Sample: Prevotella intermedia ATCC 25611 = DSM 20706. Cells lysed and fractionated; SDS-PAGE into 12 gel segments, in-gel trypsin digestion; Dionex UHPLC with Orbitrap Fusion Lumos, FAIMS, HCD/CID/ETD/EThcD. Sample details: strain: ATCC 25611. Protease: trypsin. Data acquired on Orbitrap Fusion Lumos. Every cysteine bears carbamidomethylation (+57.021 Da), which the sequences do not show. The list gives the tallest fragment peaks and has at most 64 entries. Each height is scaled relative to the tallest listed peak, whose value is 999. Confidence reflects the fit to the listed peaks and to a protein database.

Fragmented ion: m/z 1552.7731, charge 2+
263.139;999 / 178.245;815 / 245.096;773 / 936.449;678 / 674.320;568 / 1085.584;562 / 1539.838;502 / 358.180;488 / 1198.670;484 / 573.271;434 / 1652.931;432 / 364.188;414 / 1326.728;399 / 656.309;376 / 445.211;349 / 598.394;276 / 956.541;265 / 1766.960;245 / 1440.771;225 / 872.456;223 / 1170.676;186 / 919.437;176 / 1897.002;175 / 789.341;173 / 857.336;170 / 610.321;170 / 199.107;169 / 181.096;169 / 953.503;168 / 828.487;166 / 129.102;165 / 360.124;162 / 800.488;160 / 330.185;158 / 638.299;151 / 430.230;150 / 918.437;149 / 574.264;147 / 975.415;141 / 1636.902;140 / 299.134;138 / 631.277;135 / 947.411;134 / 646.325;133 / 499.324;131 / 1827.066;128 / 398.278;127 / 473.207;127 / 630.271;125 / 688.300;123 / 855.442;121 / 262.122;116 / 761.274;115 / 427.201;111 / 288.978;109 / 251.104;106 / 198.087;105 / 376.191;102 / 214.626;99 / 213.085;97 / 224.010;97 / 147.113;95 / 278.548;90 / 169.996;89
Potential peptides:
  KVGLTVTEQELQNVLNEGTDPM(ox)LSQTPF (confidence 0.98)
Modified residues: oxidation on M22
Chemical formula: C134H218N34O48S
Calculated mass: 3103.5383 Da
Cleavages seen: 15 of 27
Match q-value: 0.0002
Fragment annotation:
181.096  int. TP-18
199.107  int. TP
213.085  int. DP
245.096  int. PM(ox)
263.139  y2
358.180  int. PM(ox)L
360.124  int. DPM(ox)
364.188  y3
398.278  b4
430.230  int. LSQT
445.211  int. PM(ox)LS
473.207  int. DPM(ox)L
499.324  b5
573.271  int. PM(ox)LSQ
598.394  b6
674.320  int. PM(ox)LSQT
800.488  a8
828.487  b8
872.456  y8-64
918.437  y8-18
936.449  y8
956.541  b9
1085.584  b10
1170.676  a11
1198.670  b11
1326.728  b12
1440.771  b13
1539.838  b14
1652.931  b15
1766.960  b16